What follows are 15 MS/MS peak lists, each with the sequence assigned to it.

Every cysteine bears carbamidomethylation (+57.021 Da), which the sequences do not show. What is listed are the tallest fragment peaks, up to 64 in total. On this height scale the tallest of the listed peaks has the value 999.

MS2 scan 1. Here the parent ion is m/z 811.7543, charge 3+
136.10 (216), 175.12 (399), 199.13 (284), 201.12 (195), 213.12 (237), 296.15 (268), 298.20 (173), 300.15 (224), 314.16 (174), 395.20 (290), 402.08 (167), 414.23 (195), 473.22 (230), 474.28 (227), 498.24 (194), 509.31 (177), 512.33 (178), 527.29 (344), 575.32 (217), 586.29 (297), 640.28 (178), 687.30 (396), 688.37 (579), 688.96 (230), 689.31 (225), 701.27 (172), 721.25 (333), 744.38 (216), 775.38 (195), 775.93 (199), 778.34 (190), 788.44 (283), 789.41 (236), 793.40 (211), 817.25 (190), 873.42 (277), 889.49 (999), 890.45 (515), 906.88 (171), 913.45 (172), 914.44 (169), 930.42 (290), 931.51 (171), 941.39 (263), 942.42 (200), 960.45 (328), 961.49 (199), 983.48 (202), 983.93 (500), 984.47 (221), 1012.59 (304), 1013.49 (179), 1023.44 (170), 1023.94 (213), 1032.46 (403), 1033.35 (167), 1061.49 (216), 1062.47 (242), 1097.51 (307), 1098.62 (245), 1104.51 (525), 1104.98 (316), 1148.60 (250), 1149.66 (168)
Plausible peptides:
1. IVTVVVNDGDADSSTATTTINIAR (0.99)
Monoisotopic mass: 2432.2395 Da
Intensity explained: 35%
Backbone bonds with an ion: 13 of 23
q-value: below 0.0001
Identified fragments:
175.12 y1+
213.12 b2+
296.15 b3-H2O+
314.16 b3+
395.20 b4-H2O+
473.22 y4+
512.33 b5+
586.29 y5+
687.30 y6+
788.44 y7+
889.49 y8+
890.45 y8+ iso1
960.45 y9+
984.47 a10+
1012.59 b10+
1013.49 b10+ iso1
1061.49 y10+
1148.60 y11+
1149.66 y11+ iso1

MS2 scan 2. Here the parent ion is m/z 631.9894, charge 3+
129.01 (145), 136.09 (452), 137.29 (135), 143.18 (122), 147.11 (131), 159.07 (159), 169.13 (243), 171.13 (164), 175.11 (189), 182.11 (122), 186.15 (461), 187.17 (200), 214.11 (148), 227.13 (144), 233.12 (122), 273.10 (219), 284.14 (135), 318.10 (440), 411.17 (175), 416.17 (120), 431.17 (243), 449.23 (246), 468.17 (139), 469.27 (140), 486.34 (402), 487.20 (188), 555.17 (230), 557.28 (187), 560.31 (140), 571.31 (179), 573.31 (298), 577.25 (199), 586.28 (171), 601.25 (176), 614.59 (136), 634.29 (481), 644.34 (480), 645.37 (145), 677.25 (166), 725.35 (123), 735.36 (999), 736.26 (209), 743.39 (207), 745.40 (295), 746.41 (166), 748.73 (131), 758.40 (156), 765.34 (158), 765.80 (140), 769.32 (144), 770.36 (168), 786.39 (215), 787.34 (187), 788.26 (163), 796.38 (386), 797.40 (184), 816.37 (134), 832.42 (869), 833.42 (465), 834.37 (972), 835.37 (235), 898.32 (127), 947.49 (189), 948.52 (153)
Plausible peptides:
1. NVAETGVDYISTSAPITR (0.90)
Monoisotopic mass: 1892.9480 Da
Intensity explained: 31%
Backbone bonds with an ion: 8 of 17
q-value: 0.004
Identified fragments:
136.09 Imm-Y
175.11 y1+
186.15 a2+
214.11 b2+
469.27 y4-NH3+
486.34 y4+
557.28 y5+
644.34 y6+
645.37 y6+ iso1
745.40 y7+
746.41 y7+ iso1
769.32 b8-NH3+
786.39 b8+
832.42 y8+
833.42 y8+ iso1

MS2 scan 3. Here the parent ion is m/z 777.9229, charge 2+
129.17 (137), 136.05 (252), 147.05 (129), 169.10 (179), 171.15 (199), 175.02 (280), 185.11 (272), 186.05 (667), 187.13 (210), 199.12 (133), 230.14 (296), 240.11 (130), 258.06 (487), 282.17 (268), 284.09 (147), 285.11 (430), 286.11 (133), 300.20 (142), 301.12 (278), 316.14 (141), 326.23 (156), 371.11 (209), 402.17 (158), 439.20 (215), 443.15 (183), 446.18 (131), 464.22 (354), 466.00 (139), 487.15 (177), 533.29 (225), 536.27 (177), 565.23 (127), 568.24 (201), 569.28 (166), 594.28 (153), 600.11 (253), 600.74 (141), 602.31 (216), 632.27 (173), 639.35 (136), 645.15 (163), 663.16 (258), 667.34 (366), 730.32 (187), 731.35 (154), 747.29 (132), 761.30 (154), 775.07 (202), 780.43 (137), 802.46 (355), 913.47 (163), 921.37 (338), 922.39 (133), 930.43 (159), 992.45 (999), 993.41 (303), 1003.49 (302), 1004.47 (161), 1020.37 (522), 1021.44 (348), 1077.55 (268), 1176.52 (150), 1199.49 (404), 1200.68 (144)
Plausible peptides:
1. ANVAPVELEVLESGK (0.99)
Monoisotopic mass: 1553.8301 Da
Intensity explained: 20%
Backbone bonds with an ion: 8 of 14
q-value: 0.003
Identified fragments:
147.05 y1+
169.10 b2-NH3+
186.05 b2+
285.11 b3+
402.17 y4-H2O+
533.29 y5+
632.27 y6+
761.30 y7+
1003.49 y9+
1199.49 y11+
1200.68 y11+ iso1

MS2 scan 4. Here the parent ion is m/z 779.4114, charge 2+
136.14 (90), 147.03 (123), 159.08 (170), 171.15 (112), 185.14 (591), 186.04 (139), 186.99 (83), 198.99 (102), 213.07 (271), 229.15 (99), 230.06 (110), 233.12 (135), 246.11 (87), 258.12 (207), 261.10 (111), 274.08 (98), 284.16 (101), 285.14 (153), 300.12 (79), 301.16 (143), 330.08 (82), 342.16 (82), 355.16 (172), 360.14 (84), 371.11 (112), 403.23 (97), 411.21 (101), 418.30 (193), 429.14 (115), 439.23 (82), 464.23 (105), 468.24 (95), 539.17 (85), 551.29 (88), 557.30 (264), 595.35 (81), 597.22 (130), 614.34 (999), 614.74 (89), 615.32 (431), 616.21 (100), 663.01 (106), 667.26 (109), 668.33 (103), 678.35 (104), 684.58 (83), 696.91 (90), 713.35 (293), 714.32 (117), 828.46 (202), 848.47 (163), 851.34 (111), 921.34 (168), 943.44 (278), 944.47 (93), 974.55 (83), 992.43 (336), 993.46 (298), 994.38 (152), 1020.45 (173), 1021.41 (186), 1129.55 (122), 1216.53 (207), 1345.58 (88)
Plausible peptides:
1. IVESWDDVPVSALK (0.99)
Monoisotopic mass: 1556.8086 Da
Intensity explained: 40%
Backbone bonds with an ion: 9 of 13
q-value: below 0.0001
Identified fragments:
147.03 y1+
159.08 Imm-W
185.14 a2+
213.07 b2+
342.16 b3+
411.21 b4-H2O+
418.30 y4+
429.14 b4+
597.22 b5-H2O+
614.34 y6+
713.35 y7+
714.32 y7+ iso1
828.46 y8+
943.44 y9+
1129.55 y10+
1216.53 y11+
1345.58 y12+

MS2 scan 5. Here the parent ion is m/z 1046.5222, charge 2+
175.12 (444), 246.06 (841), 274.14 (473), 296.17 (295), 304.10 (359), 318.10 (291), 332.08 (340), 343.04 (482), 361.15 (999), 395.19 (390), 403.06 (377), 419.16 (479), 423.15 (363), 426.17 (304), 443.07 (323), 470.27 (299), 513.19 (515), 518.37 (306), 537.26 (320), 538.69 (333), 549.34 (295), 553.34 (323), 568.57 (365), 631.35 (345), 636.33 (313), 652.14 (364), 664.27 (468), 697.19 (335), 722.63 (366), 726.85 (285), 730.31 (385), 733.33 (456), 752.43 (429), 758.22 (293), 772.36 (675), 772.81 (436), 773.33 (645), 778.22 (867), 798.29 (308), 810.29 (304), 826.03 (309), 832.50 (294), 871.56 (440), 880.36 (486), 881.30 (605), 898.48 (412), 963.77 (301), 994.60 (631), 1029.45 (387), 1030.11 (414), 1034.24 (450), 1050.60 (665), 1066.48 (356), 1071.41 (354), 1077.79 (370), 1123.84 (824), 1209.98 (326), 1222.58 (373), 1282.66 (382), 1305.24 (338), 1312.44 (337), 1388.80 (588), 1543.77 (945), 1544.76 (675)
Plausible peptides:
1. CLSTSPPEAGLVSFQVTNGK (0.90)
Monoisotopic mass: 2091.0307 Da
Intensity explained: 23%
Backbone bonds with an ion: 7 of 19
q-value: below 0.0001
Identified fragments:
246.06 a2+
274.14 b2+
318.10 y3+
361.15 b3+
419.16 y4+
518.37 y5+
549.34 b5+
772.36 y15++
880.36 y8+
1543.77 y15+
1544.76 y15+ iso1

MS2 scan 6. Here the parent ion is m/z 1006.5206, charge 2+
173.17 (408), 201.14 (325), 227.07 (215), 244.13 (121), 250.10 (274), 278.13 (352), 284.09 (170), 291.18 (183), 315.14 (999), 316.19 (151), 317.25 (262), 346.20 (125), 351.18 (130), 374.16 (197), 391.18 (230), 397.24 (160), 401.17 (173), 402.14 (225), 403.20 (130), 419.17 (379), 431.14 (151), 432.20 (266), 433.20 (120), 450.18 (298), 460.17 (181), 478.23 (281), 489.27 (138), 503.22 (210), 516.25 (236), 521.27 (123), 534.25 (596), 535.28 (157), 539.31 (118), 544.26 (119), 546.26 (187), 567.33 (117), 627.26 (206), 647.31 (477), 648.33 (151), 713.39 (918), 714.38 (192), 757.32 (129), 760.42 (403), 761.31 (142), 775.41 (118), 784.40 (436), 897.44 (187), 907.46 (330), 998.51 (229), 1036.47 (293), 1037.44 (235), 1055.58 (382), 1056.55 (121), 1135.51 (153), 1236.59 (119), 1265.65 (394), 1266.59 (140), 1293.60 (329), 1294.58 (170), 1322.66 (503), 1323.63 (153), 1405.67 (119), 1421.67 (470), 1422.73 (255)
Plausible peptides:
1. SINYLGAGTVEFLLDQSGK (0.99)
Monoisotopic mass: 2011.0262 Da
Intensity explained: 49%
Backbone bonds with an ion: 15 of 18
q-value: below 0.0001
Identified fragments:
173.17 a2+
201.14 b2+
291.18 y3+
315.14 b3+
401.17 y4-H2O+
402.14 y4-NH3+
419.17 y4+
450.18 a4+
460.17 b4-H2O+
478.23 b4+
516.25 y5-H2O+
534.25 y5+
535.28 y5+ iso1
647.31 y6+
648.33 b6+
760.42 y7+
761.31 y7+ iso1
907.46 y8+
1036.47 y9+
1037.44 y9+ iso1
1135.51 y10+
1236.59 y11+
1293.60 y12+
1294.58 y12+ iso1
1421.67 y14+
1422.73 y14+ iso1

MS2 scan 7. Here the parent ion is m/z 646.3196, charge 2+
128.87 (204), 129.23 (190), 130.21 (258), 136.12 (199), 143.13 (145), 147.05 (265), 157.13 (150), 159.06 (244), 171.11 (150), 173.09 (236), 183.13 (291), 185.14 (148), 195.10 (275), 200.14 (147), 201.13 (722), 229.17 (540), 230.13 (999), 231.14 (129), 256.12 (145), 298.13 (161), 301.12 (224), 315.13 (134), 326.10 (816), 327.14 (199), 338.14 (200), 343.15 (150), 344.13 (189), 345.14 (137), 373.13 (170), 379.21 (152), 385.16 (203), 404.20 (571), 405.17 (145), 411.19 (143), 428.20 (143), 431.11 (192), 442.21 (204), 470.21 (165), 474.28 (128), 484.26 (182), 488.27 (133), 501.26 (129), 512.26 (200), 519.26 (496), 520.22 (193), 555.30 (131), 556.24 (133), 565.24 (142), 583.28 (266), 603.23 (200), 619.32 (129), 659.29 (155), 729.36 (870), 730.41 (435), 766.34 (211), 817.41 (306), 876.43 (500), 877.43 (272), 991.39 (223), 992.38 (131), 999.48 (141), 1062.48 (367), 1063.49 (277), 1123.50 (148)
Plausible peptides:
1. TQADFPIDWAK (0.99)
Monoisotopic mass: 1290.6245 Da
Intensity explained: 44%
Backbone bonds with an ion: 7 of 10
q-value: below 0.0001
Identified fragments:
147.05 y1+
159.06 Imm-W
200.14 y2-H2O+
201.13 y2-NH3+
230.13 b2+
301.12 b3+
404.20 y3+
405.17 y3+ iso1
501.26 y4-H2O+
519.26 y4+
520.22 y4+ iso1
729.36 y6+
730.41 y6+ iso1
876.43 y7+
877.43 y7+ iso1
991.39 y8+
992.38 y8+ iso1
1062.48 y9+
1063.49 y9+ iso1

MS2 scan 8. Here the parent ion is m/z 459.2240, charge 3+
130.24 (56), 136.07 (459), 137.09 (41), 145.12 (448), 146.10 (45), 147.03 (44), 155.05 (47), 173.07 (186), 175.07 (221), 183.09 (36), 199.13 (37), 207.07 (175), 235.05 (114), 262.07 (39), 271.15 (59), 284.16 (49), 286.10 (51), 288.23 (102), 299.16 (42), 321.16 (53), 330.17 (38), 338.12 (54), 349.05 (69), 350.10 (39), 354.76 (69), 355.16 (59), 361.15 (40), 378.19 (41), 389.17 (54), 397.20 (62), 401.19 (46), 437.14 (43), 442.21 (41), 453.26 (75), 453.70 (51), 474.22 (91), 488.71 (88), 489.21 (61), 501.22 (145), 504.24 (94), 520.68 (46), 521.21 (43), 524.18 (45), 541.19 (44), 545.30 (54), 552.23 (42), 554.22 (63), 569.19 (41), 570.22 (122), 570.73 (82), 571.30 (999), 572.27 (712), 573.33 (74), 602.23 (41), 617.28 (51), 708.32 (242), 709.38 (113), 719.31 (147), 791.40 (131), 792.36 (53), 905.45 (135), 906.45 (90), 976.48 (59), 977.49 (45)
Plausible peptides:
1. TAYANM(ox)HPWLR (0.99)
Monoisotopic mass: 1374.6503 Da
Intensity explained: 47%
Backbone bonds with an ion: 8 of 10
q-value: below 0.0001
Identified fragments:
136.07 Imm-Y
145.12 a2+
155.05 b2-H2O+
173.07 b2+
175.07 y1+
271.15 y2-NH3+
288.23 y2+
354.76 y5++
389.17 b4-H2O+
474.22 y3+
520.68 y8++
521.21 b5+
554.22 y4-NH3+
571.30 y4+
602.23 y9++
708.32 y5+
709.38 y5+ iso1

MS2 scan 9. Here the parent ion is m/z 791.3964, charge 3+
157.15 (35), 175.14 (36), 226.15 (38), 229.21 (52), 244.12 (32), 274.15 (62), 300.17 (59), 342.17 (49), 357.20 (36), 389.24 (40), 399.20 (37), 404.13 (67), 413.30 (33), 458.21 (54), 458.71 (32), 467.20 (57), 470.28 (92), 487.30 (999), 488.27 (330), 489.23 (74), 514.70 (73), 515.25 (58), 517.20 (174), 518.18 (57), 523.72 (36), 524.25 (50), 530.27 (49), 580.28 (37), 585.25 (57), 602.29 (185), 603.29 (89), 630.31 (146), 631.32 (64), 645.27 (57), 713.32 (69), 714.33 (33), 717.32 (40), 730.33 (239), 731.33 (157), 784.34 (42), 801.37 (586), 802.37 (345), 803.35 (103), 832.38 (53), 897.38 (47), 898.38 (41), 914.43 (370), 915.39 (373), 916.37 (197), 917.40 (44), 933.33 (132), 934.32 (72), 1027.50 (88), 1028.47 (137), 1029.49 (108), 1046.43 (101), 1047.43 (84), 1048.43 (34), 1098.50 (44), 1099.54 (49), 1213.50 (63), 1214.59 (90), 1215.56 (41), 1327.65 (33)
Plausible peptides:
1. ICDQISDTIIDAILAQDPQSR (0.99)
Monoisotopic mass: 2371.1689 Da
Intensity explained: 75%
Backbone bonds with an ion: 17 of 20
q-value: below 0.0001
Identified fragments:
157.15 y1-H2O+
175.14 y1+
274.15 b2+
389.24 b3+
470.28 y4-NH3+
487.30 y4+
488.27 y4+ iso1
517.20 b4+
518.18 b4+ iso1
580.28 b10++
585.25 y5-NH3+
602.29 y5+
603.29 y5+ iso1
630.31 b5+
631.32 b5+ iso1
713.32 y6-NH3+
714.33 y6-NH3+ iso1
717.32 b6+
730.33 y6+
784.34 y7-NH3+
801.37 y7+
802.37 y7+ iso1
832.38 b7+
897.38 y8-NH3+
914.43 y8+
915.39 b8-H2O+
933.33 b8+
934.32 b8+ iso1
1027.50 y9+
1028.47 b9-H2O+
1046.43 b9+
1047.43 b9+ iso1
1098.50 y10+
1099.54 b20++
1213.50 y11+
1327.65 b12-H2O+

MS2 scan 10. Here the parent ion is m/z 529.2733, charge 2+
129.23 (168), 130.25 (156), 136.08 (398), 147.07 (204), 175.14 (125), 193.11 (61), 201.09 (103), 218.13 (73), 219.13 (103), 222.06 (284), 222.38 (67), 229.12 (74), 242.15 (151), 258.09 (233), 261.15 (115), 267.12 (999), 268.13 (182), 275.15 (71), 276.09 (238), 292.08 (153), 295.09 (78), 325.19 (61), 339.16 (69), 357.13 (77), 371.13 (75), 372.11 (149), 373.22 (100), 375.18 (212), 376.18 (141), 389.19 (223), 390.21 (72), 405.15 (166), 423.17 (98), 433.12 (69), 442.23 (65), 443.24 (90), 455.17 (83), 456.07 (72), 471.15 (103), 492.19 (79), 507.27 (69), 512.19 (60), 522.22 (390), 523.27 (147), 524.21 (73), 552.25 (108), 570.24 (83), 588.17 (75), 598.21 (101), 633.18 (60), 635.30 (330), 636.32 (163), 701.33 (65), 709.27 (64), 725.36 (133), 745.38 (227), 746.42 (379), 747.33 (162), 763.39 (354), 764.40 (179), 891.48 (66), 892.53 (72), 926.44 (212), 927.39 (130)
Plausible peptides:
1. MYQLFVEK (0.99)
Monoisotopic mass: 1056.5314 Da
Intensity explained: 50%
Backbone bonds with an ion: 7 of 7
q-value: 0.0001
Identified fragments:
136.08 Imm-Y
147.07 y1+
258.09 y2-H2O+
267.12 a2+
276.09 y2+
295.09 b2+
357.13 y3-H2O+
375.18 y3+
405.15 b3-H2O+
423.17 b3+
522.22 y4+
523.27 y4+ iso1
635.30 y5+
636.32 y5+ iso1
745.38 y6-H2O+
763.39 y6+
764.40 y6+ iso1
926.44 y7+
927.39 y7+ iso1

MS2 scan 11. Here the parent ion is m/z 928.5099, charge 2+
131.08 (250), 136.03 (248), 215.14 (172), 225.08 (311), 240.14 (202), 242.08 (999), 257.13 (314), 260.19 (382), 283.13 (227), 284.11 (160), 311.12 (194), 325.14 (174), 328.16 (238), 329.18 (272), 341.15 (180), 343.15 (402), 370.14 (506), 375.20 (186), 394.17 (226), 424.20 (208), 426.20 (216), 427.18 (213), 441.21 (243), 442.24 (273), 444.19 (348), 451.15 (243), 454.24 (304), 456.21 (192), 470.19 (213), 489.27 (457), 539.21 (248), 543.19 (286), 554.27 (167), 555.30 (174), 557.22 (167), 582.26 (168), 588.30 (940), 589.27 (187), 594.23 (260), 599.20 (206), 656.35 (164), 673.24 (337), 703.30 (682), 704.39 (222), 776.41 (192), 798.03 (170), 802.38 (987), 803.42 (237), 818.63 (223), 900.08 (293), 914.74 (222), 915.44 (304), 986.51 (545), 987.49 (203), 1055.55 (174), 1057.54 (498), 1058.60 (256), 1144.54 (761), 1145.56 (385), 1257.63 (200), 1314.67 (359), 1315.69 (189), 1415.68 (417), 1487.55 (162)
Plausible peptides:
1. IQQATGLSAAIVDVNDLK (0.99)
Monoisotopic mass: 1855.0051 Da
Intensity explained: 57%
Backbone bonds with an ion: 15 of 17
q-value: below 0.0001
Identified fragments:
225.08 b2-NH3+
242.08 b2+
260.19 y2+
370.14 b3+
375.20 y3+
424.20 b4-NH3+
441.21 b4+
489.27 y4+
582.26 b6-NH3+
588.30 y5+
589.27 y5+ iso1
599.20 b6+
703.30 y6+
704.39 y6+ iso1
802.38 y7+
803.42 y7+ iso1
915.44 y8+
986.51 y9+
987.49 y9+ iso1
1057.54 y10+
1058.60 y10+ iso1
1144.54 y11+
1145.56 y11+ iso1
1257.63 y12+
1314.67 y13+
1315.69 y13+ iso1
1415.68 y14+

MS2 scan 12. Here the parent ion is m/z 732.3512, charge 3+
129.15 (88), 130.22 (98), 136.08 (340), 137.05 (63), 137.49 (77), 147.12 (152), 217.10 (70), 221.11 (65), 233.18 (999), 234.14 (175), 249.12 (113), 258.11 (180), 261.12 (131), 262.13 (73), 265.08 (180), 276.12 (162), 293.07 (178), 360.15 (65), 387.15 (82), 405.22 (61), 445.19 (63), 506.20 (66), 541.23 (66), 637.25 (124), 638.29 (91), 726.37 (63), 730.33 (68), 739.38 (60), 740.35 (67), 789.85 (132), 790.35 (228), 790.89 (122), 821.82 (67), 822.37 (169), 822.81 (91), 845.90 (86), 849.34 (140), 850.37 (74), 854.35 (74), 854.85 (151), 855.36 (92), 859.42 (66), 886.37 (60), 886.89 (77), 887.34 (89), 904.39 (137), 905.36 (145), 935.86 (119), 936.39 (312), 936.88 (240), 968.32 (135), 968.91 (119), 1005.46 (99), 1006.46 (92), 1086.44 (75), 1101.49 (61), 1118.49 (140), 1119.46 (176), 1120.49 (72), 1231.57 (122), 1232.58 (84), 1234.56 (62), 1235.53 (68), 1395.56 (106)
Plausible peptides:
1. FIYETM(ox)YILRPDMTEEK (0.99)
Monoisotopic mass: 2194.0326 Da
Intensity explained: 50%
Backbone bonds with an ion: 12 of 16
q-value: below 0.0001
Identified fragments:
129.15 y1-H2O+
136.08 Imm-Y
147.12 y1+
233.18 a2+
258.11 y2-H2O+
261.12 b2+
276.12 y2+
387.15 y3-H2O+
405.22 y3+
506.20 y4+
637.25 y5+
726.37 parent-H2O+++
822.37 y13++
845.90 b13++
849.34 y7+
850.37 y7+ iso1
886.37 y14++
887.34 b14-NH3++ or b14-H2O++
936.39 a7+
968.32 y15++
1005.46 y8+
1101.49 y9-NH3+
1118.49 y9+
1231.57 y10+
1232.58 y10+ iso1

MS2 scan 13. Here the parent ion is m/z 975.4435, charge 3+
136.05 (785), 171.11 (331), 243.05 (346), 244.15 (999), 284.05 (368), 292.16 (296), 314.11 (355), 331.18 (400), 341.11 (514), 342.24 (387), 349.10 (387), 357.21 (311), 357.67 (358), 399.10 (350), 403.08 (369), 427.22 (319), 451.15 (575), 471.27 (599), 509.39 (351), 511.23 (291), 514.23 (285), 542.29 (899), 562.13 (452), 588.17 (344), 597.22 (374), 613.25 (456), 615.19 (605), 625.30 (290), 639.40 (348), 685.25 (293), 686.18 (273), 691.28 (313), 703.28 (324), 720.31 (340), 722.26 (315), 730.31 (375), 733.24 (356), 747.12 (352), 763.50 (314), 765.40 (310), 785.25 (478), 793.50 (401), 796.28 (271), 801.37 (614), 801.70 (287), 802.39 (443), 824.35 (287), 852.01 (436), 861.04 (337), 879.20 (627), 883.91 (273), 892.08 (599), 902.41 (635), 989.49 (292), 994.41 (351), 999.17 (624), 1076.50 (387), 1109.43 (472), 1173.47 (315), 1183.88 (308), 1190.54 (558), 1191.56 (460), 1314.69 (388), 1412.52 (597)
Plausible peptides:
1. FNSFFQNQDSVEYQNSSTGMAANLPK (0.90)
Monoisotopic mass: 2923.3083 Da
Intensity explained: 29%
Backbone bonds with an ion: 11 of 25
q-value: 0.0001
Identified fragments:
136.05 Imm-Y
244.15 y2+
349.10 b3+
357.21 y3+
471.27 y4+
542.29 y5+
613.25 y6+
625.30 b5-H2O+
801.37 y8+
902.41 y9+
989.49 y10+
1076.50 y11+
1190.54 y12+
1191.56 y12+ iso1

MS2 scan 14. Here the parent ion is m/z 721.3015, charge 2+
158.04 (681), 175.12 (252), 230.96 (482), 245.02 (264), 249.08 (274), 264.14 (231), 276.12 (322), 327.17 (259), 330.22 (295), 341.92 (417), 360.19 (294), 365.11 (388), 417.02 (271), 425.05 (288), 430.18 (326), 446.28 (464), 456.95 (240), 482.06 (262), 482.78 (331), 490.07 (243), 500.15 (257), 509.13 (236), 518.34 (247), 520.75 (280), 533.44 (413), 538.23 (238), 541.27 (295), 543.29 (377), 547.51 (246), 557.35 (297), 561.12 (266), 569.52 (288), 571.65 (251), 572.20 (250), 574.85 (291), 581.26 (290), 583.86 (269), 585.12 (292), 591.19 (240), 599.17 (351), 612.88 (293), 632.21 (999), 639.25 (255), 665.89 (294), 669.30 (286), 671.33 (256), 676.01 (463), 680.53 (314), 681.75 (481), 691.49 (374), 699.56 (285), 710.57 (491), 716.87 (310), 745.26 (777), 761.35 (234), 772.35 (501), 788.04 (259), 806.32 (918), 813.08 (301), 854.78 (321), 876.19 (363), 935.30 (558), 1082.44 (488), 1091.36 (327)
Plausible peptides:
1. DDEFETNEDTVK (0.90)
Monoisotopic mass: 1440.5892 Da
Intensity explained: 15%
Backbone bonds with an ion: 5 of 11
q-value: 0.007
Identified fragments:
230.96 b2+
330.22 y3-NH3+
360.19 b3+
591.19 y5+
806.32 y7+
935.30 y8+
1082.44 y9+

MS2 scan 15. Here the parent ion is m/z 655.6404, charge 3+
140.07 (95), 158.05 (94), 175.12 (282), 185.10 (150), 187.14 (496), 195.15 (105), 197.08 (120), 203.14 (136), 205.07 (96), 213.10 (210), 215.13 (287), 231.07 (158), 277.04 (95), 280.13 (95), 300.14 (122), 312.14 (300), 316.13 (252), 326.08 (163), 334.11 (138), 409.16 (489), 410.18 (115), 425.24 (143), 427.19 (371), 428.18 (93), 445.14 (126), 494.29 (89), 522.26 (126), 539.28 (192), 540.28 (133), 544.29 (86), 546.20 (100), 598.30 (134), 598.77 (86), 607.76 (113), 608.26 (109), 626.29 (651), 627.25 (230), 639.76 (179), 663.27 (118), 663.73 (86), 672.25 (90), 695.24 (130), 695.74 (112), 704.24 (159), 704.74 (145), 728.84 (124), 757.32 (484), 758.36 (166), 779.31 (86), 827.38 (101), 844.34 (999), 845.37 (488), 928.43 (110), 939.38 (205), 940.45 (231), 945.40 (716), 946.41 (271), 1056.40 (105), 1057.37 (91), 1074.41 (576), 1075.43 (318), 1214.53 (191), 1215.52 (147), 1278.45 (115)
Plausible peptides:
1. ETLTLEGM(ox)ETSMSNLHR (0.99)
Monoisotopic mass: 1963.8979 Da
Intensity explained: 63%
Backbone bonds with an ion: 13 of 16
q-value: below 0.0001
Identified fragments:
158.05 y1-NH3+
175.12 y1+
203.14 a2+
213.10 y3++ or b2-H2O+
231.07 b2+
312.14 y2+
316.13 a3+ or y8+++
326.08 b3-H2O+
425.24 y3+
427.19 b4-H2O+ or y11+++
445.14 b4+
522.26 y4-NH3+
539.28 y4+
608.26 y5-H2O+
626.29 y5+
627.25 y5+ iso1
639.76 y11++
704.24 y12++
757.32 y6+
758.36 y6+ iso1
827.38 b15++ or y7-NH3+
844.34 y7+
845.37 y7+ iso1
928.43 y8-NH3+
945.40 y8+
946.41 y8+ iso1
1056.40 y9-H2O+
1074.41 y9+
1075.43 y9+ iso1
1278.45 y11+

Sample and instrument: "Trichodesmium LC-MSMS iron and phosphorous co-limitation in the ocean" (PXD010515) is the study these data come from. The sample under study is from Trichodesmium erythraeum IMS101. Trichodesmium erythraeum IMS101 was grown under replete, iron-limited, phosphorus-limited and Fe/P co-limited conditions. Cell lines had been selected under 380 or 750 ppm CO2 for about 7 years. The study compares label-free proteomes across nutrient and CO2 treatments with three biological replicates each. Sample conditions: strain: IMS101. Digested with trypsin. Acquisition instrument: Orbitrap Fusion. Fragment tolerance: 0.5 m/z.